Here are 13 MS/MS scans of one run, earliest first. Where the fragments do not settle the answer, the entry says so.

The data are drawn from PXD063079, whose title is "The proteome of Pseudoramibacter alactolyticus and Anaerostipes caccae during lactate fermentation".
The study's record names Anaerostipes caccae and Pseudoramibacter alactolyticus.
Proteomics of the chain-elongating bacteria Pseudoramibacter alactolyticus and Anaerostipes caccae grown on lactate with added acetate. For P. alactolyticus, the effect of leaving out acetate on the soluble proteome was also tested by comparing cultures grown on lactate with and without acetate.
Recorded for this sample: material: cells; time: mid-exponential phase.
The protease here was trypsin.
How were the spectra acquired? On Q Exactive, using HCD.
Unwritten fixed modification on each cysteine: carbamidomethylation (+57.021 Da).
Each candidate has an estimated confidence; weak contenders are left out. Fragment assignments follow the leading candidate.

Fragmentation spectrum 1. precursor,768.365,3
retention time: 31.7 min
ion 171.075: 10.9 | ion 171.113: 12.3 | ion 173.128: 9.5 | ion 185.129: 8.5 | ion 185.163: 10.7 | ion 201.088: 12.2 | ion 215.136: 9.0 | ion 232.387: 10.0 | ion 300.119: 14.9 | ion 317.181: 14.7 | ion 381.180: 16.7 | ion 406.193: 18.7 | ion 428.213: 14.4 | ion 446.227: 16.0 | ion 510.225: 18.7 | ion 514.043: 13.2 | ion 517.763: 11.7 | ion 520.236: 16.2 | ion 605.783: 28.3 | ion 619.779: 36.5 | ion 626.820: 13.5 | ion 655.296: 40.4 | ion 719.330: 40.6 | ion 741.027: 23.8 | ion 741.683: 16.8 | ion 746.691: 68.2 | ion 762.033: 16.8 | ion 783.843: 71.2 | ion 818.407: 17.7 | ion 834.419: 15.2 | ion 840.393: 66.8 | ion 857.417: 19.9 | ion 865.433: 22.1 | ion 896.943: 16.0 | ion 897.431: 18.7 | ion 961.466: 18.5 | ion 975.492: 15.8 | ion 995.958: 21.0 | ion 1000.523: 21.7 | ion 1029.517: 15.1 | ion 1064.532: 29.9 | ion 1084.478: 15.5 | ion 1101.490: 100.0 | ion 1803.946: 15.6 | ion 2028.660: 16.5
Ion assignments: y3 +SM[Oxidation]K 381.180 | y4 +E 510.225 | y7 +ELI 865.433 | y9 +AQ 1064.532 | b7 857.417 | b9 +ED 1101.490 | b10²⁺ +H 619.779 | b11²⁺ +A 655.296 | b12²⁺ +Q 719.330 | b13²⁺ +E 783.843 | b14²⁺ +L 840.393 | b15²⁺ +I 896.943 | b16²⁺ +E 961.466 | y3-CH4SO 317.181 | y4-CH4SO 446.227 | y8-H2O 975.492 | b9-NH3 1084.478 | b17-H2O²⁺ 995.958 | precursor-H2O³⁺ 762.033
Peptide call: RPLTEMEEDHAQELIESM[Oxidation]K as its M+1 isotope, probability 0.99
Modified residues: oxidation on M18
Organism: Anaerostipes caccae

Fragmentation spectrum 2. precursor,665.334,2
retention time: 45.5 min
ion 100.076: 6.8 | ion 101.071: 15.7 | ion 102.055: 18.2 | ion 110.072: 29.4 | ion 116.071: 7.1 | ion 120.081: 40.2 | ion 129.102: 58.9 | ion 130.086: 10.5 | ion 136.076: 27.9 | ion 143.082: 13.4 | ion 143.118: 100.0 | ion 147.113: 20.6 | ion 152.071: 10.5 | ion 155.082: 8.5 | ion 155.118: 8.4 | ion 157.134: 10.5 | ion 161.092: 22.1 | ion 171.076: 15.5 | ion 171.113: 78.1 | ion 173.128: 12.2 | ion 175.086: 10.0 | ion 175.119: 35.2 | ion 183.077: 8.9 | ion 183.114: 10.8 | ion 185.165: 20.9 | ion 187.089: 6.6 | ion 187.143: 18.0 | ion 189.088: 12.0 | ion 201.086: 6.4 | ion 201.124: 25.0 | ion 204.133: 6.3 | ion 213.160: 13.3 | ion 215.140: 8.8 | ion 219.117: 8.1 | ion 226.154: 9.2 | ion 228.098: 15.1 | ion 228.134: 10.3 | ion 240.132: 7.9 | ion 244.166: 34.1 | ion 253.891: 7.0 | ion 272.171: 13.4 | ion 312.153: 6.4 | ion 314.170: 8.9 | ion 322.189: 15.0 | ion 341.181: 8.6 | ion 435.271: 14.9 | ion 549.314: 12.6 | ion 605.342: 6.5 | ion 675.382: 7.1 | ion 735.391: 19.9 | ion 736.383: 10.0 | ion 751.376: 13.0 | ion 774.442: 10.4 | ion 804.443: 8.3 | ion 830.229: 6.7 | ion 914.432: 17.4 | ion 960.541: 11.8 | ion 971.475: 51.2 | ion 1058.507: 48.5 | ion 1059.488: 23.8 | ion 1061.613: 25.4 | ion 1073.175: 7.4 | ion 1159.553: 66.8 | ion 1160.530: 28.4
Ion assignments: y1 +R 175.119 | y2 +F 322.189 | y3 +L 435.271 | y4 +N 549.314 | y7 +GYW[Oxidation] 971.475 | y8 +S 1058.507 | y9 +T 1159.553 | b2 +AV 171.113 | b4-H2O 341.181 | a2 143.118 | a3 244.166 | int TS-CO 161.092 | int TS-H2O 171.076 | int VT-CO 173.128 | int VT-H2O 183.114 | int TS 189.088 | int VT 201.124 | int NL 228.134 | F immonium 120.081 | Y immonium 136.076
Peptide call: AVTSGYW[Oxidation]NLFR, probability 0.65

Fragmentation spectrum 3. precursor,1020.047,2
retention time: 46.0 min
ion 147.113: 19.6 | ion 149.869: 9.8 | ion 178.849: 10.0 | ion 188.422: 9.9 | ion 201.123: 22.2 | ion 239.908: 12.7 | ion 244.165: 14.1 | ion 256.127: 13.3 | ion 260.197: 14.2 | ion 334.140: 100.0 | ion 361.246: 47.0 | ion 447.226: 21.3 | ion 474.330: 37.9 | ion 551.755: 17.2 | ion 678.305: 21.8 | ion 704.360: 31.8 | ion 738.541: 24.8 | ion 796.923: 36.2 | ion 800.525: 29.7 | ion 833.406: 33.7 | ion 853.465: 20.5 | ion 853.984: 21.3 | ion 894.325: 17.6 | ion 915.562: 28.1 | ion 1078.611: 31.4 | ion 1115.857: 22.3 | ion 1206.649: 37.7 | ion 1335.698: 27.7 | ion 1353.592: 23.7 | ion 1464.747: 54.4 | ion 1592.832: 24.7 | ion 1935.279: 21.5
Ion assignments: y1 +K 147.113 | y2 +L 260.197 | y3 +T 361.246 | y4 +I 474.330 | y7 +NIV 800.525 | y8 +N[Deamidated] 915.562 | y9 +Y 1078.611 | y11 +GA 1206.649 | y12 +E 1335.698 | y13 +E 1464.747 | y14 +K 1592.832 | y14²⁺ 796.923 | y15²⁺ +I 853.465 | b3 +AFD 334.140 | b4 +I 447.226 | b6 +KE 704.360 | b7 +E 833.406 | b12 1353.592
Peptide call: AFDIKEEGAYN[Deamidated]NIVITLK, probability 0.80 / AFDIKEEGAYNN[Deamidated]IVITLK, probability 0.10
Organism: Anaerostipes caccae

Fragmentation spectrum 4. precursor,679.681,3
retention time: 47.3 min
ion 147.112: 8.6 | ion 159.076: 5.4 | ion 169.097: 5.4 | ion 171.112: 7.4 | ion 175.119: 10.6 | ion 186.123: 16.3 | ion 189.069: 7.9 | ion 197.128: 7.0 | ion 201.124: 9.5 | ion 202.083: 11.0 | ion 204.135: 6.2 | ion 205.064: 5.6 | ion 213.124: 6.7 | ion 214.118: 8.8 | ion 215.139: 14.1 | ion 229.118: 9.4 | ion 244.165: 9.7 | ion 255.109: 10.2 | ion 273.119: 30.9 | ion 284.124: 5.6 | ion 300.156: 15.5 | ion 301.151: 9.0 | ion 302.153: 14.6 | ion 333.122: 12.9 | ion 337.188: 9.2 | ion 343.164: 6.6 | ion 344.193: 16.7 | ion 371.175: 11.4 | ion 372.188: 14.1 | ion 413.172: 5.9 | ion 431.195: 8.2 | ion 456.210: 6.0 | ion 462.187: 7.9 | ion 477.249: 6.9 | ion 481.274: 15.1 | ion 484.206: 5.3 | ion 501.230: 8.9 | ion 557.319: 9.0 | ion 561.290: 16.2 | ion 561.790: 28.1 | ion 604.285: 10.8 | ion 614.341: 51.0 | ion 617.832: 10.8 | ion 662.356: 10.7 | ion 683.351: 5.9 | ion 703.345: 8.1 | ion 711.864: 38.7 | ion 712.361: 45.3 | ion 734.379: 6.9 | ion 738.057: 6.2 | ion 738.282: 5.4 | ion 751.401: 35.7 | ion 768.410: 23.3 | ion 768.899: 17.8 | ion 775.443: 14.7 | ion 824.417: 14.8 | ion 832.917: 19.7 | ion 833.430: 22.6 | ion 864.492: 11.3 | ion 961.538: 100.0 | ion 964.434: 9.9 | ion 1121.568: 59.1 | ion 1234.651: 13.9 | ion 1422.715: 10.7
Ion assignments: y1 +R 175.119 | y4 +PVW 557.319 | y5 +G 614.341 | y6 +H 751.401 | y7 +L 864.492 | y8 +P 961.538 | y8²⁺ 481.274 | y9 +C 1121.568 | y9²⁺ 561.290 | y10 +I 1234.651 | y10²⁺ 617.832 | y11²⁺ +M 683.351 | y12²⁺ +G 711.864 | y13²⁺ +I 768.410 | y14²⁺ +E 832.917 | b2 +AS 159.076 | b3 +N 273.119 | b4 +V 372.188 | b5 +E 501.230 | y6-NH3 734.379 | y14-NH3²⁺ 824.417 | b3-H2O 255.109 | b5-NH3 484.206 | b13-NH3²⁺ 703.345 | a4 344.193 | int IG 171.112 | int NV-CO 186.123 | int GM 189.069 | int PV 197.128 | int VE-CO 201.124 | int SN 202.083 | int NV 214.118 | int VE 229.118 | int EIG 300.156 | int SNV 301.151 | int IGM 302.153 | int NVE 343.164 | int ICP 371.175 | int EIGM 431.195 | int GMIC 462.187 | y9²⁺ isotope 561.790 | y12²⁺ isotope 712.361
Peptide call: ASNVEIGMICPLHGPVWR as its M+1 isotope, probability 0.99
Modified residues: only the fixed ones
Organism: Anaerostipes caccae

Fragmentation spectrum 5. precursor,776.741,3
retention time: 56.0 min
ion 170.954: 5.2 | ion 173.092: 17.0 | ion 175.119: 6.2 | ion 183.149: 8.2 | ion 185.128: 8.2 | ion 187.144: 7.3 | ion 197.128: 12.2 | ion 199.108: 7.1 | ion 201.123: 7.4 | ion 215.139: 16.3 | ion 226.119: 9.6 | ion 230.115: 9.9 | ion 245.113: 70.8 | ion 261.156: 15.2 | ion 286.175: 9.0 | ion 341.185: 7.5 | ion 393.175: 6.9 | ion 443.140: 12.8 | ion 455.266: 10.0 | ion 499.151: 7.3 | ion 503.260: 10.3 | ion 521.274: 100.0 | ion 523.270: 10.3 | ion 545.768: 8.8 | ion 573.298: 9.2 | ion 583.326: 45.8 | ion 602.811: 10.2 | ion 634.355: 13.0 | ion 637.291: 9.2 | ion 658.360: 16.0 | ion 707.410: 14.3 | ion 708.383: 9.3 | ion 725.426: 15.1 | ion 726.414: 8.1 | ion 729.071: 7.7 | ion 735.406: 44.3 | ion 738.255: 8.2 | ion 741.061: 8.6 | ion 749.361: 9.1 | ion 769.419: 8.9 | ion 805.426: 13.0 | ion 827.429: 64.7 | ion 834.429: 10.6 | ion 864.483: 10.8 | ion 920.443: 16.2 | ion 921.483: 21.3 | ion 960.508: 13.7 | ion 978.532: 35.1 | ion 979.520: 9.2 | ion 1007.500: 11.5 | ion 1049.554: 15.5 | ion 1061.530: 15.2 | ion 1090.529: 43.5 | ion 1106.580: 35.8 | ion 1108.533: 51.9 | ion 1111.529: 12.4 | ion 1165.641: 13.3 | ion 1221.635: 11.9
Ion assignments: y3 +GGK 261.156 | y5 +PY 521.274 | y6 +L 634.355 | y7 +T 735.406 | y10 +GSV 978.532 | y11 +A 1049.554 | y12 +G 1106.580 | b6 658.360 | b7 +F 805.426 | b8 +D 920.443 | b9 +S 1007.500 | b10 +T 1108.533 | b11 +I 1221.635 | y10-H2O 960.508 | b10-H2O 1090.529 | b10-H2O²⁺ 545.768 | b11-NH3²⁺ 602.811 | int TI-CO 187.144 | int TI-H2O 197.128 | int VT 201.123 | int TI 215.139
Peptide call: KGLVEMFDSTIGAGSVTLPYGGK as its M+1 isotope, probability 0.99
Modified residues: none
Organism: Anaerostipes caccae

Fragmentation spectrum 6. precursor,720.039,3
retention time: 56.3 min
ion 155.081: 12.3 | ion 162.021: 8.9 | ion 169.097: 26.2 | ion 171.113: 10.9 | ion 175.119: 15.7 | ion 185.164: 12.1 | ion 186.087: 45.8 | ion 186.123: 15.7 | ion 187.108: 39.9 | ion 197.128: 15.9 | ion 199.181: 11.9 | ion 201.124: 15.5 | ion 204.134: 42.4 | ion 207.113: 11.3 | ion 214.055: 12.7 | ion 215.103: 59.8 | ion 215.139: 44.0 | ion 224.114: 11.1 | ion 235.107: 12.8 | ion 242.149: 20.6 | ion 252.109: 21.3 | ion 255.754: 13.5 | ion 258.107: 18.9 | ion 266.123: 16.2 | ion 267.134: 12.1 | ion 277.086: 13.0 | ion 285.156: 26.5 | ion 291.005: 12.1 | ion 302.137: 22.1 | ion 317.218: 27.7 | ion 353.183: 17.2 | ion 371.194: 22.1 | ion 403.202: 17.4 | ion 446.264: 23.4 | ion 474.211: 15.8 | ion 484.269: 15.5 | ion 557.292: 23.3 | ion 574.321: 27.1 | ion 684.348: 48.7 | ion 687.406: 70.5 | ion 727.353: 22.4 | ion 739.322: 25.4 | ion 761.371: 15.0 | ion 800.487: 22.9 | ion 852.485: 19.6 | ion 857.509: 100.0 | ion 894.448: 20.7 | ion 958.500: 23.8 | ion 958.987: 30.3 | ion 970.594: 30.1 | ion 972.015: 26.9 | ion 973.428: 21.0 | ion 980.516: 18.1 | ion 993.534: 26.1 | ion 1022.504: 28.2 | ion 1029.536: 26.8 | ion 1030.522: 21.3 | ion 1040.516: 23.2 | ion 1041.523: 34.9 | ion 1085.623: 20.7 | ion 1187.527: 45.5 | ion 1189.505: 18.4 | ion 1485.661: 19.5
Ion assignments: y2 +GK 204.134 | y3 +I 317.218 | y4 +E 446.264 | y5 +Q 574.321 | y6 +L 687.406 | y7 +L 800.487 | y8 +G 857.509 | y9 +I 970.594 | y10 +D 1085.623 | y17²⁺ 972.015 | y18²⁺ +D 1029.536 | b2 +VD 215.103 | b3 +S 302.137 | b10 1187.527 | y2-H2O 186.123 | y5-NH3 557.292 | b13-NH3²⁺ 727.353 | a2 187.108 | int IG 171.113 | int SF-CO 207.113 | int NH-CO 224.114 | int SF 235.107 | int LQ 242.149 | int NH 252.109 | int QE 258.107 | int HQ 266.123 | int LQE-H2O 353.183 | int LQE 371.194
Peptide call: VDSFLNHQMDIGLLQEIGK as its M+1 isotope, probability 0.99
Modified residues: none
Organism: Anaerostipes caccae

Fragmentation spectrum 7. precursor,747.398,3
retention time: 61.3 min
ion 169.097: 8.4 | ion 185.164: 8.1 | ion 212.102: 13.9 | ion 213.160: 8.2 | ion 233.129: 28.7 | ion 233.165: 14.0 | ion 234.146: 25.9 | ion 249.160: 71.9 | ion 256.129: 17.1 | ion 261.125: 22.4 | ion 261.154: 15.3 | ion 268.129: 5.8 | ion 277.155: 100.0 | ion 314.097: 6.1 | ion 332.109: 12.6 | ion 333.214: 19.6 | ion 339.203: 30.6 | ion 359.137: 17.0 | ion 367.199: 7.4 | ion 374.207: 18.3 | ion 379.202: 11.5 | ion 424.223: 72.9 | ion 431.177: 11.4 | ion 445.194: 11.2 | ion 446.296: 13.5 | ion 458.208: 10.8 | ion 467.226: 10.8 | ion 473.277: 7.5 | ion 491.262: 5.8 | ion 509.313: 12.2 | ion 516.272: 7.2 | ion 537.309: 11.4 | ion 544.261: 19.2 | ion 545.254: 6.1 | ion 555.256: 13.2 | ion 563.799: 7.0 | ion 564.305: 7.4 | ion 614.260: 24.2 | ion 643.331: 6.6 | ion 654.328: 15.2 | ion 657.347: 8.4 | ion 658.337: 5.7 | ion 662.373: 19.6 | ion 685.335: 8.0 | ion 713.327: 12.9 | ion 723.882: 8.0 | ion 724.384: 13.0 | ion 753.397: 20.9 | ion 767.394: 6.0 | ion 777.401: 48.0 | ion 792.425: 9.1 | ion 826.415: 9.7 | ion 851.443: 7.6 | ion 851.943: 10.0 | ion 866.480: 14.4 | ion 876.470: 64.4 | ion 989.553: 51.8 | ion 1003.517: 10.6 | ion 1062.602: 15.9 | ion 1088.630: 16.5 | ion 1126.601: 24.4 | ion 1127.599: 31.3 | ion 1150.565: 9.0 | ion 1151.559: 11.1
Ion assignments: y2 +SK 234.146 | y3 +V 333.214 | y4 +I 446.296 | y6 +TD 662.373 | y7 +D 777.401 | y8 +V 876.470 | y9 +L 989.553 | y10 +V 1088.630 | y13²⁺ +PNM[Oxidation] 723.882 | y14²⁺ +S 767.394 | y16²⁺ +PA 851.443 | b2 +YL 277.155 | b3 +F 424.223 | b4 +L 537.309 | b7 +PAS 792.425 | b9 +PN 1003.517 | b10 +M[Oxidation] 1150.565 | a2 249.160 | a4 509.313 | int PA 169.097 | int VL-CO 185.164 | int PN 212.102 | int VL 213.160 | int PAS 256.129 | int DTD-H2O 314.097 | int DTD 332.109 | int PNM[Oxidation] 359.137 | int VDTD 431.177 | int DTDI 445.194 | int PNM[Oxidation]V 458.208 | int PASPN 467.226 | int PASPNM[Oxidation] 614.260 | y13²⁺ isotope 724.384 | y16²⁺ isotope 851.943 | b10 isotope 1151.559
Peptide call: YLFLPASPNM[Oxidation]VLVDTDIVSK as its M+2 isotope, probability 0.90 / YLFLPASP[Oxidation]NMVLVDTDIVSK as its M+2 isotope, probability 0.05
Modified residues: oxidation on M10
Organism: Anaerostipes caccae

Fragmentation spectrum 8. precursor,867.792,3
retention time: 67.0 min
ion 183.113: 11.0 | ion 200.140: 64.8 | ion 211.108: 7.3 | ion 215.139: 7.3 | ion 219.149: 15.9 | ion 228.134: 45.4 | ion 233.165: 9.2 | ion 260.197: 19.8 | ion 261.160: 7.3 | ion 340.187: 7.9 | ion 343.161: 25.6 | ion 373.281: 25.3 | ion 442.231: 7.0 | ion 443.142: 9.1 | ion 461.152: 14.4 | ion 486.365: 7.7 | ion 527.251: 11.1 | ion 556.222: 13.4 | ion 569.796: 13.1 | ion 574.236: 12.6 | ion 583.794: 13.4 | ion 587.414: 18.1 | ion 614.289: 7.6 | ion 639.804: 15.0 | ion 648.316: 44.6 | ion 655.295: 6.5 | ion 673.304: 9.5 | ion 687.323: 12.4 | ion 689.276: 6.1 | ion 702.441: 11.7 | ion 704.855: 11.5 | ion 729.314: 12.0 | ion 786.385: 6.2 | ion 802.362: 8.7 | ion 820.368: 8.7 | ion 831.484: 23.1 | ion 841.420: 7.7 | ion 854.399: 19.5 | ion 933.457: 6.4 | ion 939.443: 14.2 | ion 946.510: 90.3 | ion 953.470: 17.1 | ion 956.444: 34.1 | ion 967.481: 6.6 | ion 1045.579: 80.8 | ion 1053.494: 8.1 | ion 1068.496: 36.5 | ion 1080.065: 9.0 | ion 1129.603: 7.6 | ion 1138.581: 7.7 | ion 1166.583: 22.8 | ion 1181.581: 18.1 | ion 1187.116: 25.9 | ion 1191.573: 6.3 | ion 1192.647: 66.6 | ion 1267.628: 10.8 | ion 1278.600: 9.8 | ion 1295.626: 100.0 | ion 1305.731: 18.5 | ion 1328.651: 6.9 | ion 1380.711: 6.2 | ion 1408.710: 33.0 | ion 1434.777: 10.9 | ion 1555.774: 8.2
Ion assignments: y2 +LK 260.197 | y3 +I 373.281 | y4 +I 486.365 | y5 +T 587.414 | y6 +D 702.441 | y7 +E 831.484 | y8 +D 946.510 | y9 +V 1045.579 | y10 +F 1192.647 | y11 +I 1305.731 | y12 +E 1434.777 | y18²⁺ 1080.065 | y19²⁺ +V 1129.603 | y20²⁺ +D 1187.116 | b2 +NL 228.134 | b3 +D 343.161 | b4 +V 442.231 | b7 +NER 841.420 | b8 +D 956.444 | b9 +P 1053.494 | b9²⁺ 527.251 | b10 +L 1166.583 | b10²⁺ 583.794 | b11 +E 1295.626 | b11²⁺ 648.316 | b12 +I 1408.710 | b12²⁺ 704.855 | b13 +F 1555.774 | b2-NH3 211.108 | b11-NH3 1278.600 | b11-NH3²⁺ 639.804 | a2 200.140 | a10 1138.581 | a11 1267.628 | a12 1380.711 | int TI 215.139 | int IF-CO 233.165 | int IF 261.160 | int PLE 340.187 | int DEDT 461.152
Peptide call: NLDVNERDPLEIFVDEDTIILK as its M+1 isotope, probability 0.99
Modified residues: none
Organism: Anaerostipes caccae

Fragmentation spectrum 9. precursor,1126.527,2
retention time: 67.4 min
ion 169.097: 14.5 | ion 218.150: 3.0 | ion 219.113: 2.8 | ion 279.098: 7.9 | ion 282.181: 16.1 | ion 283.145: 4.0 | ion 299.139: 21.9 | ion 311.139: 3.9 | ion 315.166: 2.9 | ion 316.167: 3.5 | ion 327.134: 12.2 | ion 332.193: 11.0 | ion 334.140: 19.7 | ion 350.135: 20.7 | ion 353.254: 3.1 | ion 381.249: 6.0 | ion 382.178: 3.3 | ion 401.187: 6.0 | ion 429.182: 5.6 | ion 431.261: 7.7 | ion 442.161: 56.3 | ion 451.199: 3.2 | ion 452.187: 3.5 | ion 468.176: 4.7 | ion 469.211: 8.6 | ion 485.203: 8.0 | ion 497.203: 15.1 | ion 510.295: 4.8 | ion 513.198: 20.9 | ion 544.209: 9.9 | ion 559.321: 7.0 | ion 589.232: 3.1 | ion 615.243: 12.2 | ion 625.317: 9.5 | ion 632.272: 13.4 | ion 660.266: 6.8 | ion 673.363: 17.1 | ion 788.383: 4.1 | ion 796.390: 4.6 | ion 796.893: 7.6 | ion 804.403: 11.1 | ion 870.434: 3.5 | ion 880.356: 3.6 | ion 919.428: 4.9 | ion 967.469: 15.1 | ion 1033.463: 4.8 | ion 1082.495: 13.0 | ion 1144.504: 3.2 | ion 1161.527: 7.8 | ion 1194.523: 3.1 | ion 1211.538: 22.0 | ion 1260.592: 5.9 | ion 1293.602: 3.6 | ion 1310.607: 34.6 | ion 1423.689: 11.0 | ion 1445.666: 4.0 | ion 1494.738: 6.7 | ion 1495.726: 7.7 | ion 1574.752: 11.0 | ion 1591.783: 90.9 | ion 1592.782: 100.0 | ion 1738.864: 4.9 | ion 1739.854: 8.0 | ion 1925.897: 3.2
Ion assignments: y2 +AK 218.150 | y3 +N 332.193 | y4 +V 431.261 | y5 +Q 559.321 | y6 +N 673.363 | y7 +M 804.403 | y8 +Y 967.469 | y9 +D 1082.495 | y10 +E 1211.538 | y11 +V 1310.607 | y12 +I 1423.689 | y13 +A 1494.738 | y14 +P 1591.783 | y14²⁺ 796.390 | b2 +YY 327.134 | b3 +D 442.161 | b4 +A 513.198 | b5 +F 660.266 | y3-NH3 315.166 | y14-NH3 1574.752 | a2 299.139 | a4 485.203 | a5 632.272 | int PA 169.097 | int AF 219.113 | int YD 279.098 | int PAI 282.181 | int AFP 316.167 | int DAF 334.140 | int YDA 350.135 | int PAIV 381.249 | int YDAF 497.203 | int PAIVE 510.295 | int PAIVED 625.317 | y14²⁺ isotope 796.893 | y14 isotope 1592.782
Peptide call: YYDAFPAIVEDYMNQVNAK as its M+1 isotope, probability 0.99
Modified residues: none
Organism: Anaerostipes caccae

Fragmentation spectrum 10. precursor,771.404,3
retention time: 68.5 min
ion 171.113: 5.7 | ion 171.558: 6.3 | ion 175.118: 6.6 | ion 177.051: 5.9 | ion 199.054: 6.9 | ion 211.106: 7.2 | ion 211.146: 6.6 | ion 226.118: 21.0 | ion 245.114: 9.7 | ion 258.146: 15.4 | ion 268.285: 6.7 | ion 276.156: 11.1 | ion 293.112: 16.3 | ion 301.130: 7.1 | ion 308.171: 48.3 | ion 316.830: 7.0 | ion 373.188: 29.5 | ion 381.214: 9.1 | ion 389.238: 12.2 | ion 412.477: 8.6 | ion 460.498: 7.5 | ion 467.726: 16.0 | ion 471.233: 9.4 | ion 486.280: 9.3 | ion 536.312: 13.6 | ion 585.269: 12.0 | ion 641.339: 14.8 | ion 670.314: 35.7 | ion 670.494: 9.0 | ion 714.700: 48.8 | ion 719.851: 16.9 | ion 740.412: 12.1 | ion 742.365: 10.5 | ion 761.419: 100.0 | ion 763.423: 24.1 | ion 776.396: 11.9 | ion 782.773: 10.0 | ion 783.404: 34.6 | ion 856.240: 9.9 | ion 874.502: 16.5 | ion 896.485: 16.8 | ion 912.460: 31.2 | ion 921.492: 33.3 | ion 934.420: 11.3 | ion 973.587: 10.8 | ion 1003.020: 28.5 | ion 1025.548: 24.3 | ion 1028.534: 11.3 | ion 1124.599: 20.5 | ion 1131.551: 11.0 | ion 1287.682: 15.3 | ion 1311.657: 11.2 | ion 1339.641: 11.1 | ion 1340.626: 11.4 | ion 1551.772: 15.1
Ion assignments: y2 +EK 276.156 | y3 +I 389.238 | y4 +F 536.312 | y6 +PQ 761.419 | y6²⁺ 381.214 | y7 +I 874.502 | y8 +V 973.587 | y9 +E[Cation:Na] 1124.599 | y10 +Y 1287.682 | y16²⁺ 921.492 | y17²⁺ +Y 1003.020 | y18³⁺ +H 714.700 | b2 +VA 171.113 | b3 +H 308.171 | b4 +Y 471.233 | b6 +GL 641.339 | b7 +V 740.412 | b9 +GD 912.460 | b10 +L 1025.548 | b12 +YE[Cation:Na] 1339.641 | b12²⁺ 670.314 | b13²⁺ +V 719.851 | b14 +I 1551.772 | b14²⁺ 776.396 | y2-H2O 258.146 | int IP 211.146 | int PQ 226.118 | int HY 301.130 | int PQF 373.188
Peptide call: VAHYGLVGDLYEVIPQFIEK plus a sodium ion in place of a proton (+21.982 Da), site not determined, probability 0.90
Organism: Anaerostipes caccae

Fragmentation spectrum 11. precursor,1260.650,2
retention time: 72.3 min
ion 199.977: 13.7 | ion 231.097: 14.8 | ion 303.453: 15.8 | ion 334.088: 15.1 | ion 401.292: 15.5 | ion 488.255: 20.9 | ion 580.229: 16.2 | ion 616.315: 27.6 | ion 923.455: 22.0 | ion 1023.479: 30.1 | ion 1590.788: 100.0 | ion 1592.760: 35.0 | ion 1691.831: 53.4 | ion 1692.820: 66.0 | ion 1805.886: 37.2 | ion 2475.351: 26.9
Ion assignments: y8 1023.479 | y14 1590.788 | y15 +T 1691.831
Peptide call: VVVTGMGAITPIGNSVEEFWDGIK as its M+1 isotope, probability 0.60

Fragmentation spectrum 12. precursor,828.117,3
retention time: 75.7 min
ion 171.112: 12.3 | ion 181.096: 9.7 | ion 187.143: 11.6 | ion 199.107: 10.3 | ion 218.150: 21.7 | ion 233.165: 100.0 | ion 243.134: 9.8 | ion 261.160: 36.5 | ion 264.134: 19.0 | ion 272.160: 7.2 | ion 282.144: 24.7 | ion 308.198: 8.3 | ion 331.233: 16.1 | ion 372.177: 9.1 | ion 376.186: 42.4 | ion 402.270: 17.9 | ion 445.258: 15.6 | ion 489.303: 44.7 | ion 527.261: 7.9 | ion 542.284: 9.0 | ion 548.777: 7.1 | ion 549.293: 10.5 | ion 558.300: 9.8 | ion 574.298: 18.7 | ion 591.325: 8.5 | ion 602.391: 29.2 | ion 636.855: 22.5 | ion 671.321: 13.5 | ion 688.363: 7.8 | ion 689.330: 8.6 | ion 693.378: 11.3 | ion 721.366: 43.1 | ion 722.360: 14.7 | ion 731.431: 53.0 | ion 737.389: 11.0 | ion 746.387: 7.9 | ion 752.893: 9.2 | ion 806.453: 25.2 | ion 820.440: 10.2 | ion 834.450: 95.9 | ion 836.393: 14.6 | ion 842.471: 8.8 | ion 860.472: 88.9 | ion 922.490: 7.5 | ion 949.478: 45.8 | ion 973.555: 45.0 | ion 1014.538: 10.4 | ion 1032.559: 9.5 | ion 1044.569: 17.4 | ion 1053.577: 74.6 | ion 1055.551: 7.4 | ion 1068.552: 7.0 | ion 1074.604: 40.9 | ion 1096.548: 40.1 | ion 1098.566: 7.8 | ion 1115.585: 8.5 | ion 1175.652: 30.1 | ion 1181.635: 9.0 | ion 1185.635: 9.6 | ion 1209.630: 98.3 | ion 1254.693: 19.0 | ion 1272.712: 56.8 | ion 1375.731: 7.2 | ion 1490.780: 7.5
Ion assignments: y2 +AK 218.150 | y3 +L 331.233 | y4 +A 402.270 | y5 +S 489.303 | y6 +I 602.391 | y7 +E 731.431 | y8 +E 860.472 | y9 +L 973.555 | y10 +T 1074.604 | y11 +T 1175.652 | y12 +P 1272.712 | y12²⁺ 636.855 | y19²⁺ 1053.577 | b2 +FL 261.160 | b3 +D 376.186 | b7 820.440 | b8 +E 949.478 | b9 +F 1096.548 | b9²⁺ 548.777 | b10 +L 1209.630 | y12-H2O 1254.693 | y19-H2O²⁺ 1044.569 | b13-H2O 1490.780 | a2 233.165 | a9 1068.552 | a10 1181.635 | int PT-CO 171.112 | int PT-H2O 181.096 | int PT 199.107 | int LE 243.134 | int ISA 272.160 | int PPL 308.198 | int LEE 372.177 | int PPLH 445.258 | int LHEF 527.261 | int PTTLE 542.284 | int PPLHE 574.298 | int PTTLEE 671.321 | int PPLHEF 721.366
Peptide call: FLDPPLHEFLPTTLEEISALAK as its M+1 isotope, probability 0.99
Modified residues: none
Organism: Anaerostipes caccae

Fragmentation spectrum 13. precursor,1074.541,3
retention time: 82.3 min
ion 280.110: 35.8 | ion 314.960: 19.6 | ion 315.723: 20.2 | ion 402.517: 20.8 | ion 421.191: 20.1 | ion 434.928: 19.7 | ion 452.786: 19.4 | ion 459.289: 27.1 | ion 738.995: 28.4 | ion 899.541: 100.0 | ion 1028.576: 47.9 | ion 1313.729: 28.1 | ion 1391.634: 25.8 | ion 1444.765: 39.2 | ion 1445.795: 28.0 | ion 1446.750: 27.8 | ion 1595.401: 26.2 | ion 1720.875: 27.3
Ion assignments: y5 459.289 | y9 899.541 | y10 +E 1028.576 | y13 +DGL 1313.729 | y14 +M 1444.765 | b3 +CFI 421.191 | b12-H2O 1391.634 | a2 280.110
Peptide call: CFIDAIEKDTDTPLGVMDGLEPVLMGLAAK as its M+2 isotope, probability 0.60